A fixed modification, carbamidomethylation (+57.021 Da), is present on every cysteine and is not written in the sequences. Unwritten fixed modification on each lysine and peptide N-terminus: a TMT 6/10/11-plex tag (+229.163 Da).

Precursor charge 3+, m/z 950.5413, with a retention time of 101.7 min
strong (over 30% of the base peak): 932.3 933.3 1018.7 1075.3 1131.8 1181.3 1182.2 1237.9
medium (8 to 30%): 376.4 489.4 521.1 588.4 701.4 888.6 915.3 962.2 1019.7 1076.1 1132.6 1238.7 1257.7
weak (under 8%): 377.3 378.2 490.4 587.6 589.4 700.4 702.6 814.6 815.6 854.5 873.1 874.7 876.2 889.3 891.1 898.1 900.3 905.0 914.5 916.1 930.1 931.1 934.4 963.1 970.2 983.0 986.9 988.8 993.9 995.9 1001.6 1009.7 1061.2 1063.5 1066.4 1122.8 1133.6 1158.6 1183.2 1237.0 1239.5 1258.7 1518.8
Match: ELDINTDGAVNFQEFLILVIK
Posterior probability: 99%
Other possibilities: n/a
Precursor error: +1.0 ppm | Organism: Homo sapiens | Neutral mass: 2848.602 Da | Order taken from the database: E1-I4, N5-T6, D7-A9, N11-F12, Q13-E14
Ion assignments: 376.4 y1 | 489.4 y2 | 490.4 y2 M+1 | 588.4 y3 | 589.4 y3 M+1 | 700.4 b4 | 701.4 y4 | 702.6 y4 M+1 | 888.6 b14++ | 915.3 b6 | 962.2 b15++ | 1018.7 y16++ or b16++ | 1075.3 b17++ | 1131.8 b18++ | 1158.6 b9 | 1181.3 b19++ | 1237.9 b20++ | 1257.7 b10 | 1258.7 b10 M+1 | 1518.8 b12

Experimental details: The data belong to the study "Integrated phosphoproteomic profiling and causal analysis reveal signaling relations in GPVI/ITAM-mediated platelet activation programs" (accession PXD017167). The sample is from Homo sapiens. Sample conditions: material: washed platelets; clinical group: healthy; extract: phosphotyrosine immunoaffinity enriched peptides. Cleavage enzyme: trypsin. The measurements used Orbitrap Fusion ETD as the mass spectrometer and CID for fragmentation. The fragment scans are low resolution (about ±0.5 m/z).